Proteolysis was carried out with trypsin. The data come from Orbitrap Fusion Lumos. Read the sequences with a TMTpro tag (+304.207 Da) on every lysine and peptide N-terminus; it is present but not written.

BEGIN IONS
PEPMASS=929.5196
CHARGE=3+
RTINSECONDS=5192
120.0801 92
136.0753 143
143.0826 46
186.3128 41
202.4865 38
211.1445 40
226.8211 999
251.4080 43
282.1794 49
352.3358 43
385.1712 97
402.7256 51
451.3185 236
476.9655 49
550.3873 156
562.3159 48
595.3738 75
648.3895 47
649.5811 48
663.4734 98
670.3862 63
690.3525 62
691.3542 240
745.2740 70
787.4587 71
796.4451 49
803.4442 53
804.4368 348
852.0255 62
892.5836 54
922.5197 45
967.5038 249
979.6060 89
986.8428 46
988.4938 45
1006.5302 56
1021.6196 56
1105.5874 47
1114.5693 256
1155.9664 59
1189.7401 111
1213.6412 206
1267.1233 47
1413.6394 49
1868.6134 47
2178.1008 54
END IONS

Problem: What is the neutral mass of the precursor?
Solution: From (m/z − 1.00728) × 3 we get 2785.537 Da.

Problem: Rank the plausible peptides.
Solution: AADEIYFVPEGTPLSTQLVK
Confidence in the match: 99%

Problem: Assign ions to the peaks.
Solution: 120.08 imm F, 136.08 imm Y, 211.14 int PL, 385.17 int PEGT, 451.32 y1, 550.39 y2, 562.32 b3, 595.37 y8(2+), 663.47 y3, 691.35 b4, 787.46 y12(2+), 804.44 b5, 892.58 y5, 967.50 b6, 979.61 y6, 1114.57 b7, 1189.74 y8, 1213.64 b8

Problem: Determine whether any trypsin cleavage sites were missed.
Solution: No missed sites.

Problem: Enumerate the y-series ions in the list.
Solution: y1, y2, y3, y5, y6, y8 and y12.

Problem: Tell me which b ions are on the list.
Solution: b3, b4, b5, b6, b7 and b8.

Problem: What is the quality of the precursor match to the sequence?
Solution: Theoretical m/z = 929.5206, thus error = -1.0 ppm.